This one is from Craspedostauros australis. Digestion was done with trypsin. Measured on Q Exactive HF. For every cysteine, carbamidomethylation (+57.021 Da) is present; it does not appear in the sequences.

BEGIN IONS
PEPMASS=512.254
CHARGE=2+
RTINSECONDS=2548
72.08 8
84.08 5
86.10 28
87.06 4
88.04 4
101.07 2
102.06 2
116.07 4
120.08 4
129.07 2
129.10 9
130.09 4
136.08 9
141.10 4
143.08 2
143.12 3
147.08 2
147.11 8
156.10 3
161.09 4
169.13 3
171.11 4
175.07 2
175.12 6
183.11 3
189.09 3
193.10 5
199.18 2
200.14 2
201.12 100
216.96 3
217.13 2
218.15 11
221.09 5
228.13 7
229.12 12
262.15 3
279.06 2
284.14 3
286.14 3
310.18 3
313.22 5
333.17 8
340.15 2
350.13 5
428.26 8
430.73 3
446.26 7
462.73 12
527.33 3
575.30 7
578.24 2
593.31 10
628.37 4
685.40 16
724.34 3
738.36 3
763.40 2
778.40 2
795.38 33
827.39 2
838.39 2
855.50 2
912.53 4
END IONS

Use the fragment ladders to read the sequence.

Precursor neutral mass is 1022.493 Da (m/z 512.254, charge state 2+).

For the y series, read from the C-terminus and start from water plus a proton (19.018):
y1 147.11: +128.09 = K
y2 218.15: +71.04 = A
y3 333.17: +115.02 = D
y4 446.26: +113.09 = L/I
y5 575.30: +129.04 = E
y6 738.36: +163.06 = Y
y7 795.38: +57.02 = G
From: last y ion; to: whole peptide (MH+); difference: 228.12 = a gap that may be D + L/I, or E + V (this step gives no order)

We read the b series from the N-terminus, starting from a proton (1.007):
b2 229.12: +228.11 = a gap that may be D + L/I, or E + V, or M + P (this step gives no order)
b3 286.14: +57.02 = G
b5 578.24: +292.10 = a gap that may be E + Y (this step gives no order)

Sequence with mass gaps: <228.11>GYELDAK. Read L as L or I.

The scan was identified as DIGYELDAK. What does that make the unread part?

Gap 228.11 -> DI (228.111)
Calculated mass 1022.492 Da; observed 1022.493 Da.

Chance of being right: 0.99
Ions assigned:
84.08 imm(K-NH3)
86.10 imm(L/I)
88.04 a1
102.06 imm(E)
129.10 y1-H2O
130.09 y1-NH3
136.08 imm(Y)
143.12 int. IG-CO
147.11 y1
171.11 int. IG
193.10 int. GY-CO
200.14 y2-H2O
201.12 a2
218.15 y2
221.09 int. GY
229.12 b2
286.14 b3
333.17 y3
350.13 int. GYE
446.26 y4
575.30 y5
578.24 b5
738.36 y6
795.38 y7